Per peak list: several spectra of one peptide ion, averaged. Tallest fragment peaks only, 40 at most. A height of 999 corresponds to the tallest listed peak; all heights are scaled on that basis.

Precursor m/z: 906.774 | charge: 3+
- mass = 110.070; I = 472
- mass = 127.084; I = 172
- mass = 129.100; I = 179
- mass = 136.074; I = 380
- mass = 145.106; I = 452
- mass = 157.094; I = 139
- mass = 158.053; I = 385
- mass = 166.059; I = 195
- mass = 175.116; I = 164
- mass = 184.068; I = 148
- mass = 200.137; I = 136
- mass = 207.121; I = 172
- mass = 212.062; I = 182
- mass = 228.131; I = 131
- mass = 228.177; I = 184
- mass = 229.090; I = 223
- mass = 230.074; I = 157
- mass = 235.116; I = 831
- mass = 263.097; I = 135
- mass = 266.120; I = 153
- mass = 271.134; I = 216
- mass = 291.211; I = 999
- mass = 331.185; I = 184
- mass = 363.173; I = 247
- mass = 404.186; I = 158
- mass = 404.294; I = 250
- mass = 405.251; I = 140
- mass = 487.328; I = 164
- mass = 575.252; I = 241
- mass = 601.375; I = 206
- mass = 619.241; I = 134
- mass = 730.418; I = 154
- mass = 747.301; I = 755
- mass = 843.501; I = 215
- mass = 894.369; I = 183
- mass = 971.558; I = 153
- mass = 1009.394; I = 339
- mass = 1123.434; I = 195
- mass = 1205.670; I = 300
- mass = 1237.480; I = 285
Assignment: (itraq4)-WDEGDFDNNLVPHQLENM(ox)IK(itraq4) 0.90
Modifications: an iTRAQ 4-plex tag on the N-terminus, oxidation on M18 and an iTRAQ 4-plex tag on K20
Elemental formula: C114[13C]6H180N30[15N]2O38S
Intensity explained: 55%
Backbone bonds with an ion: 9 of 19
Protein's organism: Plasmodium falciparum
Order not shown by the fragments: D2-E3, G4-D5, L10-M18
Peak annotations: immonium H = 110.070, tag ion = 145.106, y1 = 291.211, b1 = 331.185, internal PHQ = 363.173, y2 = 404.294, y3-CH4SO = 487.328, b3 = 575.252, y4-CH4SO = 601.375, y5-CH4SO = 730.418, b5 = 747.301, y6-CH4SO = 843.501, b6 = 894.369, y7-CH4SO = 971.558, b7 = 1009.394, b8 = 1123.434, y9-CH4SO = 1205.670, b9 = 1237.480

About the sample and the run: Species sampled: Plasmodium falciparum. The fragmentation method was HCD.